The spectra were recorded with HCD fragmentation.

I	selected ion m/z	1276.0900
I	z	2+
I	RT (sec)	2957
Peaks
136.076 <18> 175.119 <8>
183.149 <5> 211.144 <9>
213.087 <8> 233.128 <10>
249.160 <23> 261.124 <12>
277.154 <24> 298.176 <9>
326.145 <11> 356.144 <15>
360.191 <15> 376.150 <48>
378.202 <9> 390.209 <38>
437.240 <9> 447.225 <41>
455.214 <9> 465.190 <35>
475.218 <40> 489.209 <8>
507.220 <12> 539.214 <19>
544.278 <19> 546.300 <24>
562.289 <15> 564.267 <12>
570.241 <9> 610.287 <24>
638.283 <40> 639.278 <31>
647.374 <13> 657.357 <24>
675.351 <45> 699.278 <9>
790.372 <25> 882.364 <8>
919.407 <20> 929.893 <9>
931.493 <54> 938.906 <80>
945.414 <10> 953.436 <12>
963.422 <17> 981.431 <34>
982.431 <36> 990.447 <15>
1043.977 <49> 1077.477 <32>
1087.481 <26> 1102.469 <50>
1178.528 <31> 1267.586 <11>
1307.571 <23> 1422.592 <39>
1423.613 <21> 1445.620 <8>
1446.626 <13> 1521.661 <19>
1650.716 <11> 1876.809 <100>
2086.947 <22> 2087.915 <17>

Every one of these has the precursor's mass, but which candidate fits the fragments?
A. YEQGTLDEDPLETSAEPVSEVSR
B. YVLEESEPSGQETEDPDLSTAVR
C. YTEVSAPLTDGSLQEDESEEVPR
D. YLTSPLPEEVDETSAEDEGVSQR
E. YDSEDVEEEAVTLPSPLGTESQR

D - YLTSPLPEEVDETSAEDEGVSQR.

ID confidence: very strong
Fragment ions:
175.119  y1
390.209  y3
546.300  y5
675.351  y6
790.372  y7
919.407  y8
990.447  y9
1077.477  y10
1178.528  y11
1307.571  y12
1422.592  y13
1521.661  y14
1650.716  y15
938.906  y17(2+)
2086.947  y19
1043.977  y19(2+)
1087.481  y20(2+)
277.154  b2
378.202  b3
562.289  b5
1876.809  b17
929.893  y17-H2O(2+)
360.191  b3-H2O
447.225  b4-H2O
544.278  b5-H2O
657.357  b6-H2O
249.160  a2
1267.586  precursor-NH3(2+)
183.149  int. PL-CO
211.144  int. PL
298.176  int. SPL
356.144  int. PEE
437.240  int. PLPE
455.214  int. PEEV
570.241  int. PEEVD
699.278  int. PEEVDE
136.076  imm. Y